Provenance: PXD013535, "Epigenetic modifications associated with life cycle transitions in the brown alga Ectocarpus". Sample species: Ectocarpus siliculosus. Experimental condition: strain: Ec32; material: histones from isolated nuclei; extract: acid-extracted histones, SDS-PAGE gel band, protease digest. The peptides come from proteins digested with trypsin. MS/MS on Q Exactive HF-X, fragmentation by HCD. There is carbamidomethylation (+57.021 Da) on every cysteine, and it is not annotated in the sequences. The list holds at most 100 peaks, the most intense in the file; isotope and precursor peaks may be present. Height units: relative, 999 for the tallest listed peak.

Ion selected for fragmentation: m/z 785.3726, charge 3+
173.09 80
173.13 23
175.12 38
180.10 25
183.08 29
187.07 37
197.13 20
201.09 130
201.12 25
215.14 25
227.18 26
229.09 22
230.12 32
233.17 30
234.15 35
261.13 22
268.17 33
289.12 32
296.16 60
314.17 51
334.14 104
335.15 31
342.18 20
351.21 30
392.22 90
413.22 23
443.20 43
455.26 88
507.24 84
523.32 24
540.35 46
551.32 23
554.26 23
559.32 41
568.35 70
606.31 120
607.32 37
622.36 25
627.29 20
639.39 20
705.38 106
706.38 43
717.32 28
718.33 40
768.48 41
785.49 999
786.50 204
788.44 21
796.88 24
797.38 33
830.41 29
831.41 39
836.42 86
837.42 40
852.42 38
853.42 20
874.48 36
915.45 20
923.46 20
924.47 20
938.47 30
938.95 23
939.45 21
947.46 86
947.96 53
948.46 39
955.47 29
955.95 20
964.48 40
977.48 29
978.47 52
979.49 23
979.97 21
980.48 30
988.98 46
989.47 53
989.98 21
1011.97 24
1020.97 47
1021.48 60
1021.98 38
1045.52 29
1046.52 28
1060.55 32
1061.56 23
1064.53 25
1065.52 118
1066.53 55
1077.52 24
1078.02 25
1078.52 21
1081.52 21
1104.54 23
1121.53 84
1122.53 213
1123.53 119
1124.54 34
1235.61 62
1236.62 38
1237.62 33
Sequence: EALM(+15.99)TTVHAM(+15.99)TATQMVVDGTSK
Posterior probability: 0.98
Calculated mass: 2353.0964 Da
Precursor error: -0.2 ppm
Matched intensity: 35%
Protein match: Glyceraldehyde-3-phosphate dehydrogenase (GAP, D7FSU9)
Organism: Ectocarpus siliculosus
What each peak is: 173.09 [a2] | 183.08 [b2-H2O] | 201.09 [b2] | 234.15 [y2] | 296.16 [b3-H2O] | 314.17 [b3] | 392.22 [y4] | 443.20 [b4-H2O] | 507.24 [y5] | 606.31 [y6] | 607.32 [y6 iso1] | 705.38 [y7] | 706.38 [y7 iso1] | 796.88 [y15 2+] | 797.38 [y15 2+ iso1] | 836.42 [y8] | 837.42 [y8 iso1] | 915.45 [b17-H2O 2+] | 938.47 [y18-H2O 2+] | 938.95 [y18-NH3 2+] | 939.45 [y18-NH3 2+ iso1] | 947.46 [y18 2+] | 947.96 [y18 2+ iso1] | 948.46 [y18 2+ iso2] | 964.48 [y9] | 988.98 [y19-CH4SO 2+] | 1011.97 [y19-H2O 2+] | 1020.97 [y19 2+] | 1021.48 [y19 2+ iso1] | 1021.98 [y19 2+ iso2] | 1045.52 [y20-CH4SO 2+] | 1065.52 [y10] | 1066.53 [y10 iso1] | 1077.52 [y20 2+] | 1078.02 [y20 2+ iso1] | 1078.52 [y20 2+ iso2] | 1104.54 [y21-NH3 2+]
Probable second peptide in the scan: DAFLGSFLYEYSR/2 at m/z 784.38, with 175.12 [y1] | 187.07 [b2] | 334.14 [b3] | 717.32 [y5] | 830.41 [y6] | 1121.53 [y9]